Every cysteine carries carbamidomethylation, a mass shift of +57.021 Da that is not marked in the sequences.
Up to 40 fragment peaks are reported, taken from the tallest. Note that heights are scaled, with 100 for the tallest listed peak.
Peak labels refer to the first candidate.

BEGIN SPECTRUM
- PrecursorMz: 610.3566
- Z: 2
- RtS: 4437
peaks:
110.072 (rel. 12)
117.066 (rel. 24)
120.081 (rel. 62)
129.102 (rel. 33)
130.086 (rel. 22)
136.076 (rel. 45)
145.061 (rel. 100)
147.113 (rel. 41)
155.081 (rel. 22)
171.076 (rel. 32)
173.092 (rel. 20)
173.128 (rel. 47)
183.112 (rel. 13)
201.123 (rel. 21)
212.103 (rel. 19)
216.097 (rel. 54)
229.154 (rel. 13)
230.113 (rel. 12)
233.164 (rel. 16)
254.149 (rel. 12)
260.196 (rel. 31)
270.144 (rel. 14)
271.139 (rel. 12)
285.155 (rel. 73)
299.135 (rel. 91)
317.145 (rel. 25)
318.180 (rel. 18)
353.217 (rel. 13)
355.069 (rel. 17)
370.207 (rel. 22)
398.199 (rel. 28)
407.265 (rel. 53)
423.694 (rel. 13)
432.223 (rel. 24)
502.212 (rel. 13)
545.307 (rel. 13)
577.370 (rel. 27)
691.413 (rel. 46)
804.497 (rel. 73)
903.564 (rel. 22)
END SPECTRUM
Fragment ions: y1 +K (147.113), y2 +L (260.196), y3 +F (407.265), y5 +GL (577.370), y6 +N (691.413), y7 +I (804.497), y8 +V (903.564), b2 +SG (145.061), b3 +A (216.097), b4 +T (317.145), y1-H2O (129.102), y1-NH3 (130.086), b4-H2O (299.135), b5-H2O (398.199), a2 (117.066), int. AT-H2O (155.081), int. AT (173.092), int. TV-CO (173.128), int. TV-H2O (183.112), int. TV (201.123), int. GAT-H2O (212.103), int. GAT (230.113), int. ING (285.155), int. GLF (318.180), int. NGLF (432.223), imm(F) (120.081)
Putative peptide: SGATVINGLFLK
Posterior probability: 0.99
Modifications: none | Elemental formula: C56H94N14O16 | Calculated mass: 1218.6972 Da | Mass error: +1.2 ppm | Share of listed intensity explained: 80% | Bond coverage: 9 of 11 | Observed mass: 1218.699 Da | Order taken from the database: S1-G2, G8-L9

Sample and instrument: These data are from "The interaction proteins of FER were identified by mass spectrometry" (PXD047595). The sample originates from Arabidopsis thaliana. The sample: genotype: FER-GFP transgenic; treatment: FER-GFP pull-down. Digestion protease: trypsin. Spectra from Q Exactive Plus, fragmentation method HCD.